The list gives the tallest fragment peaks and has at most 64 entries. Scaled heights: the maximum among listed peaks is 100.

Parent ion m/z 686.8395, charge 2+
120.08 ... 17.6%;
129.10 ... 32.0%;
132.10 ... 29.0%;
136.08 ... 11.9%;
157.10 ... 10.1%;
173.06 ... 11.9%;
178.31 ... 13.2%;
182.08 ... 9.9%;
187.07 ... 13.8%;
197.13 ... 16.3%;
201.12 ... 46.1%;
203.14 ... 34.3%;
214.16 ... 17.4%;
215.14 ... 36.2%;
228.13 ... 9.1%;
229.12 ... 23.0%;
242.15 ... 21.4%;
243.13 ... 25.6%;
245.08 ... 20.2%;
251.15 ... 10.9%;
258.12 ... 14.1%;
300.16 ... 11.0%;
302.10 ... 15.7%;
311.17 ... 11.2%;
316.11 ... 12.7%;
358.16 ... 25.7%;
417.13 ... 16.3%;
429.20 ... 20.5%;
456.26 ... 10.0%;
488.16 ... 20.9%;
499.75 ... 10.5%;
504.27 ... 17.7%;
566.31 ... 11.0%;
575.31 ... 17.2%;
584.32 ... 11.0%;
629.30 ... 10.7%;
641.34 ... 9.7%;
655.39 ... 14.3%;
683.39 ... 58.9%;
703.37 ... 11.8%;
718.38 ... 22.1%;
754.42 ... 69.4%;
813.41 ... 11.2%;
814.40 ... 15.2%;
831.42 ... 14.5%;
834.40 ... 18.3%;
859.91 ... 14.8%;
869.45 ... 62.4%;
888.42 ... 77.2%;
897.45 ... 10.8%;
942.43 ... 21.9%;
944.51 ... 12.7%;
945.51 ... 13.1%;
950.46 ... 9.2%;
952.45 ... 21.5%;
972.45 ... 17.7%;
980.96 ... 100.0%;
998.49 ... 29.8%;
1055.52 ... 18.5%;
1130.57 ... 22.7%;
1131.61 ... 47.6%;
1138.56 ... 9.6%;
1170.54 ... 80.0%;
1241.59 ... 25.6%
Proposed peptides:
#1 DIARQVADEGDAL (0.99)
Modified residues: none
Elemental formula: C56H93N17O23
Explained intensity: 39%
Backbone bonds with an ion: 11 of 12
From protein: Betaine--homocysteine S-methyltransferase 1 (BHMT, Q93088)
Protein's organism: Homo sapiens
Neutral mass: 1371.664 Da
Peptide ends: one end was not made by the enzyme
Assignments: y(1) (132.10), a(2) (201.12), y(2) (203.14), b(2) (229.12), b(3) (300.16), DEG internal (302.10), ADE internal (316.11), DEGD internal (417.13), b(4) (456.26), b(9) 2+ (499.75), b(5) (584.32), a(6) (655.39), b(6) (683.39), b(7) (754.42), b(8) (869.45), b(9) (998.49), b(10) (1055.52), b(11) (1170.54), b(12) (1241.59)

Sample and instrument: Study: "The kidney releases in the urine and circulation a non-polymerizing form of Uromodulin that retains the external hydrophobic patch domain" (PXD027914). The biological material was derived from Homo sapiens. The sample: method: Orbitrap Fusion Lumos, chymotrypsin digest, EThcD. Peptides were generated by digestion with chymotrypsin. Fragmented by HCD.